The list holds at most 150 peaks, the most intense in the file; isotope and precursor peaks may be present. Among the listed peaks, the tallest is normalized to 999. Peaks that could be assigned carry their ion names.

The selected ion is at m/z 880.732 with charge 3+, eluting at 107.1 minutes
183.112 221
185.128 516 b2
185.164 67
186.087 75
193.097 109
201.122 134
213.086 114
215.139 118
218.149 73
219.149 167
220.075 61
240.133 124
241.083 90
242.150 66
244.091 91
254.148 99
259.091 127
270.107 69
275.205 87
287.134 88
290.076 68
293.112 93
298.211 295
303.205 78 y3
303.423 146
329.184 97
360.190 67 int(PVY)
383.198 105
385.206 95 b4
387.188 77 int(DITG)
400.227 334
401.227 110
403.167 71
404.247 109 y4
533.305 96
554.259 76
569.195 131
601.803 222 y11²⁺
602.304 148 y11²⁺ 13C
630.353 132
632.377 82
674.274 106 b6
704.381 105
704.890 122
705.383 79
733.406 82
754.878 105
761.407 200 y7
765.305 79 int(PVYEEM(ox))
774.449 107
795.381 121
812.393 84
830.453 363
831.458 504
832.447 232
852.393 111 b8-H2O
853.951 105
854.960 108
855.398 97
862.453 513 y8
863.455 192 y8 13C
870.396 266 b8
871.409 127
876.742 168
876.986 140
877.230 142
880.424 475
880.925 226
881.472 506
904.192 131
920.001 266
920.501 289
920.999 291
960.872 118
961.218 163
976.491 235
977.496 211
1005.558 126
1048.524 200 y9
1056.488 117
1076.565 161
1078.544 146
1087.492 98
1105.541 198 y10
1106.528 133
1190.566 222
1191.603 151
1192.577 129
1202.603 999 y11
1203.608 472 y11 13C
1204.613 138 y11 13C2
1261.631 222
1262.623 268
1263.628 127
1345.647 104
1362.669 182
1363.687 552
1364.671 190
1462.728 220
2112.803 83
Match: ALAEC(cam)EPVYEEM(ox)PGWTEDITGVK
Conf.: 99%
Mods: carbamidomethylation on C5 and oxidation on M12 | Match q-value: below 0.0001

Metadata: Source species: Bacillus atrophaeus ATCC 9372. Sample details: strain: ATCC 9372; material: spores; extract: SDS-PAGE single band, trypsin digest. Proteolytic enzyme: trypsin. Data were collected on Q Exactive HF.